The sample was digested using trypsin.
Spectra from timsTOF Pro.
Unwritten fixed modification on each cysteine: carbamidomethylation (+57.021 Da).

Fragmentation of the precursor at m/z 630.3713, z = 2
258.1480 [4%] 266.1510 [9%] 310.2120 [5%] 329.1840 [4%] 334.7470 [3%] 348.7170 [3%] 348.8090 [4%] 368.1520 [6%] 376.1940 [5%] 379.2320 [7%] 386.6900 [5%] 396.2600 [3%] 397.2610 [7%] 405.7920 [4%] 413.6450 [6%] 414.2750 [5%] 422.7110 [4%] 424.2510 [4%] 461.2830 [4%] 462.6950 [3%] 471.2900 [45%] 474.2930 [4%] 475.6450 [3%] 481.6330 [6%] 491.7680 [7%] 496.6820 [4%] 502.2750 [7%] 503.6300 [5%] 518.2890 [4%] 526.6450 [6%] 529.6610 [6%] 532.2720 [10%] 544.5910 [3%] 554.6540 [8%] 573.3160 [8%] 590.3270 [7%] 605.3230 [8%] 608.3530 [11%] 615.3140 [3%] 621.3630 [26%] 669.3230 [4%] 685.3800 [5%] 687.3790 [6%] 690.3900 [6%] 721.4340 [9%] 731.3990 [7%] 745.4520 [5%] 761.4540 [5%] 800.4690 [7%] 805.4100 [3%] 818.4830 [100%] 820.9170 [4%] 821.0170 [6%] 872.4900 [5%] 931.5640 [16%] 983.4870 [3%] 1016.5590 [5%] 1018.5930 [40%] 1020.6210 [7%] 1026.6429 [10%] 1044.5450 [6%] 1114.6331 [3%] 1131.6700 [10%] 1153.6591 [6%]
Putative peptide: AGISIPLHPGAVK (confidence 99%)
Elemental formula: C58H98N16O15 | Precursor mass error: -9.3 ppm | Backbone bonds with an ion: 7 of 12 | Specificity: one end was not made by the enzyme | Order not fixed by the main ion series: A1-G2, P9-K13
Explained peaks: 818.4830 -> y8; 471.2900 -> y5; 1018.5930 -> y10; 621.3630 -> precursor-H2O²⁺; 931.5640 -> y9; 608.3530 -> y6; 1131.6700 -> y11; 721.4340 -> y7; 502.2750 -> int PLHPG; 329.1840 -> b4; 424.2510 -> b5-H2O; 461.2830 -> int IPLH; 1114.6331 -> y11-NH3